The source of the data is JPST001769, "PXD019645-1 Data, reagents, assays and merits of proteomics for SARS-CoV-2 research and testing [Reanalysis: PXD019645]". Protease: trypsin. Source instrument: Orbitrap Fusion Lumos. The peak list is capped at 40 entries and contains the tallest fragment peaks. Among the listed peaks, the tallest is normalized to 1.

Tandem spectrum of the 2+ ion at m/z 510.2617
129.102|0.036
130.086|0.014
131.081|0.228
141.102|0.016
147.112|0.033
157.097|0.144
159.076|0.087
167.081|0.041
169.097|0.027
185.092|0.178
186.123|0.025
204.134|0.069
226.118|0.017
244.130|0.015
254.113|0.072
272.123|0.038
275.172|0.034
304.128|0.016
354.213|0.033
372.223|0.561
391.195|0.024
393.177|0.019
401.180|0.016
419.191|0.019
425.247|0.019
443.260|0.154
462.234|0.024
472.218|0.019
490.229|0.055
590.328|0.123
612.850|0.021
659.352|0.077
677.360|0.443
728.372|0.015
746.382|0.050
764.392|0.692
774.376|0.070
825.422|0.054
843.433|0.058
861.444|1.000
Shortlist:
1) SAPSSFAPAGK: 99%
PTMs: none
Theoretical neutral mass: 1018.5084 Da
Backbone bonds with an ion: 9 of 10
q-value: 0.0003
Precursor neutral mass: 1018.509 Da
What each peak is: {"y_1-H2O": 129.10, "y_1-NH3": 130.09, "a_2": 131.08, "int AP-CO": 141.10, "y_1": 147.11, "int PS-CO": 157.10, "b_2": 159.08, "int PS-H2O": 167.08, "int AP": 169.10, "int PS": 185.09, "y_2-H2O": 186.12, "y_2": 204.13, "int PAG": 226.12, "int PSS-H2O": 254.11, "int PSS": 272.12, "y_3": 275.17, "y_4-H2O": 354.21, "y_4": 372.22, "int SSFA": 393.18, "int PSSF": 419.19, "y_5": 443.26, "int PSSFA": 490.23, "y_6": 590.33, "y_7-H2O": 659.35, "y_7": 677.36, "y_8-H2O": 746.38, "y_8": 764.39, "y_9-H2O": 843.43, "y_9": 861.44}